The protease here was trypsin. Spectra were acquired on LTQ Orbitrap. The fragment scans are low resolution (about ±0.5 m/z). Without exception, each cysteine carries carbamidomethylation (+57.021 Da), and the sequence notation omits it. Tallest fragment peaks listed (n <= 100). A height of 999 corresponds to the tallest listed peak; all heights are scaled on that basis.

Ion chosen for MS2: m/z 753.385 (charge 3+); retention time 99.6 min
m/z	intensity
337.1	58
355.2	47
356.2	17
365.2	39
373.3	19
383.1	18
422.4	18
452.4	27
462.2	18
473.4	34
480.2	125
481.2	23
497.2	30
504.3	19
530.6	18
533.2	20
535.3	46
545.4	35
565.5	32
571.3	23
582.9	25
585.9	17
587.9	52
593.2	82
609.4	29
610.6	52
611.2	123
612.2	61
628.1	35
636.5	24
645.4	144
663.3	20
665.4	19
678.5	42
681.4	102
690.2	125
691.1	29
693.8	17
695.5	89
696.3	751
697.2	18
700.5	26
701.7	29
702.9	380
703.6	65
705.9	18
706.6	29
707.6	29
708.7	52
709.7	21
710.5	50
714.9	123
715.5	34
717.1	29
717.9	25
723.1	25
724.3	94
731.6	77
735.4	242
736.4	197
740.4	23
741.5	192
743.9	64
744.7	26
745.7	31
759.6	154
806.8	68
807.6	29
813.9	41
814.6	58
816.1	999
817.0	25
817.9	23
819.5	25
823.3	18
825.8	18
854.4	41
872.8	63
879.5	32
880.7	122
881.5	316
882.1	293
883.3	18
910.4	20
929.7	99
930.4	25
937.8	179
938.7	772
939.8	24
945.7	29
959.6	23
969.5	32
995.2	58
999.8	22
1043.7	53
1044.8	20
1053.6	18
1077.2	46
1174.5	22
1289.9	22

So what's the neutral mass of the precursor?
Mass (neutral) 2257.133 Da, computed as (m/z − 1.00728) × 3.

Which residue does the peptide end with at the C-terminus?
Lysine, K.

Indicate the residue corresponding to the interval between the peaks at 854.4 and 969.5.
The separation is 115.1, consistent with aspartate (D) at residue mass 115.0.

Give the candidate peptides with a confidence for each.
* DGPLNMILDDGGDLTNLIHTK[Label:13C(6)]: very high, 99%

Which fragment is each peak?
365.2 -> b4-H2O; 480.2 -> b5-NH3; 481.2 -> b5-NH3 iso1; 497.2 -> b5; 611.2 -> b6-NH3; 612.2 -> b6-NH3 iso1; 645.4 -> y12²⁺; 696.3 -> y19³⁺; 702.9 -> y13²⁺; 724.3 -> b7-NH3; 741.5 -> b7; 759.6 -> y14²⁺; 816.1 -> y15²⁺; 854.4 -> b8; 881.5 -> y16²⁺; 929.7 -> y17-H2O²⁺; 938.7 -> y17²⁺; 945.7 -> y8; 969.5 -> b9